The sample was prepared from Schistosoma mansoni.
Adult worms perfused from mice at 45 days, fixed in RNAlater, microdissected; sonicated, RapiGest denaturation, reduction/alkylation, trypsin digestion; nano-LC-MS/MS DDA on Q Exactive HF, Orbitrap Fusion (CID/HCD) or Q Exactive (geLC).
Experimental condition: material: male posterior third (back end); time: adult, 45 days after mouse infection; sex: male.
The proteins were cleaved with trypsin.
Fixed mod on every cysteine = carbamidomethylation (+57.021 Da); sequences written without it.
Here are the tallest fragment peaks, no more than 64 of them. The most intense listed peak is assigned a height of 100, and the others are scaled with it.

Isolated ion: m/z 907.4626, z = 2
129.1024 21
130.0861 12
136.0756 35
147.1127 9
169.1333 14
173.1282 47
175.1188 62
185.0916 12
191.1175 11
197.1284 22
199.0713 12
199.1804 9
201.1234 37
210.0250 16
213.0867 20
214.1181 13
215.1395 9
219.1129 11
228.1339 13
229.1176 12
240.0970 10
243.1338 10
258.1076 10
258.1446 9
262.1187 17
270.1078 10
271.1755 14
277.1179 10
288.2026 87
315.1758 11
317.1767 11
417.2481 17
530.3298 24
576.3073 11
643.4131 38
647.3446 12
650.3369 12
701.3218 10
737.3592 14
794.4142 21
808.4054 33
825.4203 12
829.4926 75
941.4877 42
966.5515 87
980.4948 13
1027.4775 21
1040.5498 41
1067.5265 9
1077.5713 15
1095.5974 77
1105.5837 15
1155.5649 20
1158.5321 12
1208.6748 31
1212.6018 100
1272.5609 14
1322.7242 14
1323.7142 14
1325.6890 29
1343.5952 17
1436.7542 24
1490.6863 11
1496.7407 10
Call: ETFNNLEHWLLELR - confident
Molecular formula: C83H124N22O24
Calculated monoisotopic mass: 1812.9159 Da
Mass error: -2.9 ppm
Intensity explained: 39%
Residues the ladder does not order: E1-F3
What each peak is: y1 (175.12), y2 (288.20), y3 (417.25), y4 (530.33), y5 (643.41), y6 (829.49), y7 (966.55), y8 (1095.60), y9 (1208.67), y10 (1322.72), y11 (1436.75), y2-NH3 (271.18), b2-H2O (213.09), b6-H2O (701.32)